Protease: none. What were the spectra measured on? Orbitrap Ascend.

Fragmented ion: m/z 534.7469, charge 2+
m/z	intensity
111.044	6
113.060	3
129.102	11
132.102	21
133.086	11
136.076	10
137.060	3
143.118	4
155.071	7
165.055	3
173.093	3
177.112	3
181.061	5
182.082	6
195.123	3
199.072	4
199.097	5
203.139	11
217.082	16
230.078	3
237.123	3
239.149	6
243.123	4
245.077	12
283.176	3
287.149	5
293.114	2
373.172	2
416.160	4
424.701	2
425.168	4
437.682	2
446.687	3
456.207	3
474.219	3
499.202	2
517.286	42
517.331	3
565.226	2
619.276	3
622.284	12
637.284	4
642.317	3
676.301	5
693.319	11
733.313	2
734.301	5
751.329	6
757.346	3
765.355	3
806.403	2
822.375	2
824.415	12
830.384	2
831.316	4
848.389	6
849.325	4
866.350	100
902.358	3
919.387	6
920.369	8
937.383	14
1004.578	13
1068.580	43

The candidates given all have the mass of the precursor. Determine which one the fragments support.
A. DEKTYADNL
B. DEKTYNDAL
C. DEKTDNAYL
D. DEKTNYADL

Candidate B: DEKTYNDAL. Looking at matched b and y ions, we get 7 for A, 10 for B, 6 for C and 8 for D.

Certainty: near certain, 99%
Peak annotations: 132.10: y1, 136.08: immonium Y, 203.14: y2, 217.08: a2, 230.08: int(ND), 245.08: b2, 373.17: b3, 425.17: b7-NH3++, 456.21: b4-H2O, 474.22: b4, 619.28: b5-H2O, 637.28: b5, 733.31: b6-H2O, 734.30: b6-NH3, 751.33: b6, 806.40: y7-H2O, 824.42: y7, 849.33: b7-NH3, 866.35: b7, 919.39: b8-H2O, 920.37: b8-NH3, 937.38: b8